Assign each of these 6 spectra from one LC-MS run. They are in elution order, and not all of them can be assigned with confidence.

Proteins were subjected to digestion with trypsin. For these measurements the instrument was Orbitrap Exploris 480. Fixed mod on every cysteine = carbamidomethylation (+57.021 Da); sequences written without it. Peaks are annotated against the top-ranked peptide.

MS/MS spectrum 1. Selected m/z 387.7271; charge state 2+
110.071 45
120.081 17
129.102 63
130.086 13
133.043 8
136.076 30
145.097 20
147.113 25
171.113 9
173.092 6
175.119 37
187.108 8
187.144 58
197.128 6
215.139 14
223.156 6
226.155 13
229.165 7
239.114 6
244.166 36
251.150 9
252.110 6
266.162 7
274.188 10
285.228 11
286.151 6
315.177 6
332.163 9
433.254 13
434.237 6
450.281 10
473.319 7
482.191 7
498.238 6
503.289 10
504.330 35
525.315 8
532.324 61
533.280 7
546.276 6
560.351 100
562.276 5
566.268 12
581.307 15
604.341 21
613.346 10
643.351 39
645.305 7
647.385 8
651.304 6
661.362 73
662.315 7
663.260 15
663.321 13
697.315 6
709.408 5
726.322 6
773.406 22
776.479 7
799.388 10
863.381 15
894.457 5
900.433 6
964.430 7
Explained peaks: {"y1 +R": 175.119, "y4 +SLQ": 503.289, "y5 +T": 604.341, "y6 +G": 661.362, "b2 +IG": 171.113, "y2-17": 286.151, "y6-18": 643.351, "a3": 244.166}
Candidate peptides:
  IGTSLQR, 60%

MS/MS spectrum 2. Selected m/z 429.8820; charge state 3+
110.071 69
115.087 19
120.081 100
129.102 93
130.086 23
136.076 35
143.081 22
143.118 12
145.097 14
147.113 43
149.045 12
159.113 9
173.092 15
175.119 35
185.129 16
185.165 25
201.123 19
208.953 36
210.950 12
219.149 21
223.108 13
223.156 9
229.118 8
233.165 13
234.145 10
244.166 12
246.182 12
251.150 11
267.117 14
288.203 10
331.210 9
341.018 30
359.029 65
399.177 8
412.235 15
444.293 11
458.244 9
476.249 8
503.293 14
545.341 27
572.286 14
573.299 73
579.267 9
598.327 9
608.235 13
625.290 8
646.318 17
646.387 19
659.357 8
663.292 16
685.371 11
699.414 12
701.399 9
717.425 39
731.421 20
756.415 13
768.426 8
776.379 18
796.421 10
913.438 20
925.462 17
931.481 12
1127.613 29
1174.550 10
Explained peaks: {"y1 +K": 147.113, "y6": 663.292, "y7 +I": 776.379, "y8 +H": 913.438, "y10 +FN": 1174.550, "y1-18": 129.102, "y1-17": 130.086, "y3-18^2": 173.092, "y10-17^2": 579.267, "a2": 233.165, "int FNH": 399.177, "immonium H": 110.071, "immonium F": 120.081}
Candidate peptides:
  LFNHINEGSEK, 90%
Bonds covered: 5 of 10

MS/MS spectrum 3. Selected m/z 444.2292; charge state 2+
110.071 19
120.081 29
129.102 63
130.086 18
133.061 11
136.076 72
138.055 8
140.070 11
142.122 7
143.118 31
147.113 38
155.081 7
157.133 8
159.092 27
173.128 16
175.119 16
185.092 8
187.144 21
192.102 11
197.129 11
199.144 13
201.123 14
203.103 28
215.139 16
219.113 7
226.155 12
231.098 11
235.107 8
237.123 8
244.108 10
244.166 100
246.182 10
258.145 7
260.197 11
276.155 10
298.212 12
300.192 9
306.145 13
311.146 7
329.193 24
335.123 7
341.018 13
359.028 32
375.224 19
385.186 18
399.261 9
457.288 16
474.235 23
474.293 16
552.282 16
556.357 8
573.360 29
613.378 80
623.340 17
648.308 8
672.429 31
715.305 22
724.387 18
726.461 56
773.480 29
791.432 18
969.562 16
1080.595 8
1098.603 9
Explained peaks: {"y1 +K": 147.113, "y2 +I": 260.197, "y5 +FDT": 623.340, "y6 +T": 724.387, "y1-18": 129.102, "y1-17": 130.086, "a2": 237.123, "immonium F": 120.081, "immonium Y": 136.076}
Candidate peptides:
  YTFDTIK, 65%

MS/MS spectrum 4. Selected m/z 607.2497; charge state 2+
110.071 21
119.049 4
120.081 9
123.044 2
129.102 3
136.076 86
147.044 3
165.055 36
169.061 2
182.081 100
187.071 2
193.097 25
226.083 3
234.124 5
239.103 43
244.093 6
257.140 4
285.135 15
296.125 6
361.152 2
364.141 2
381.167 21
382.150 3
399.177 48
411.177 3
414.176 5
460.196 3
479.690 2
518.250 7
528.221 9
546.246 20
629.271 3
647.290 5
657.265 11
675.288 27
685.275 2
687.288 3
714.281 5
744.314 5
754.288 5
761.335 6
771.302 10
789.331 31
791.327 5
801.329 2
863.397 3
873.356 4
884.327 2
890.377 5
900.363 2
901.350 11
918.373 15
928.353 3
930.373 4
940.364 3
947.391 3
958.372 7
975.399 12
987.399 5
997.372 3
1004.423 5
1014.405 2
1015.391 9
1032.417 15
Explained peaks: {"y1 +Y": 182.081, "y2 +G": 239.103, "y3 +G": 296.125, "b3 +NFH": 399.177, "b4 +F": 546.246, "b5 +E": 675.288, "b6 +N": 789.331, "b7 +E": 918.373, "b8 +G": 975.399, "b9 +G": 1032.417, "b3-18": 381.167, "b3-17": 382.150, "b7-18": 900.363, "b7-17": 901.350, "b8-17": 958.372, "b8-17^2": 479.690, "b9-18": 1014.405, "b9-17": 1015.391, "a2": 234.124, "a4": 518.250, "a5": 647.290, "a6": 761.335, "a7": 890.377, "a9": 1004.423, "int EG-18": 169.061, "int EG": 187.071, "int EN-18": 226.083, "int EN": 244.093, "int FH-28": 257.140, "int FH": 285.135, "int HFE": 414.176, "int HFEN": 528.221, "immonium H": 110.071, "immonium F": 120.081, "immonium Y": 136.076}
Candidate peptides:
  NFHFENEGGY, 98%
Bonds covered: 7 of 9

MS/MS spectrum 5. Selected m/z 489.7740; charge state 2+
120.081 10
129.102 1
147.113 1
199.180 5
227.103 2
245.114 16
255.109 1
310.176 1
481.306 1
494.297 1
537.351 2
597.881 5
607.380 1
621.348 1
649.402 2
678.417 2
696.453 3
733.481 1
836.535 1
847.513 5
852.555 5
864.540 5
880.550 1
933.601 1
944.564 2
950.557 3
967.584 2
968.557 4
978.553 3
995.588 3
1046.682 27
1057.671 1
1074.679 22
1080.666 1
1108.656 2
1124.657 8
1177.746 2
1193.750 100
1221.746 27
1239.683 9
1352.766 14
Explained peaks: {"y1 +K": 147.113, "y6": 649.402, "y1-18": 129.102, "immonium F": 120.081}
Candidate peptides:
  [-17.0265]-QAFGGIFKK, 45%

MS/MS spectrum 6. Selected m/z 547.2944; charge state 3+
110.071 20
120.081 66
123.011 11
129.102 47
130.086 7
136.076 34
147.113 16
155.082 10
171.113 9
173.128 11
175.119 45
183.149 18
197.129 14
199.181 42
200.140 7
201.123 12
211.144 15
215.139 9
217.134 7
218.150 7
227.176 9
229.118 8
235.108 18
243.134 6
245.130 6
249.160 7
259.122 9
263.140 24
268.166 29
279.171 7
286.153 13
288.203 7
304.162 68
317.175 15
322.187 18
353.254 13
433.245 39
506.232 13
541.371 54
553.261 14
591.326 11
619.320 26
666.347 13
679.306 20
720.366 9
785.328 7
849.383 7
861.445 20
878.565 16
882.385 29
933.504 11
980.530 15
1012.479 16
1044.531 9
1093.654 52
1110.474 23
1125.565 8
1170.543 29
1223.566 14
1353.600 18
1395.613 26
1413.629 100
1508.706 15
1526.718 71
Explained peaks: {"y1 +K": 147.113, "y4 +DQY": 553.261, "y5 +I": 666.347, "b2 +RE": 286.153, "b4 +GY": 506.232, "b5 +I": 619.320, "b7 +LE": 861.445, "y1-18": 129.102, "y1-17": 130.086, "a5": 591.326, "immonium Y": 136.076}
Candidate peptides:
  REGYILEIIDQYK, 90%
Bonds covered: 7 of 12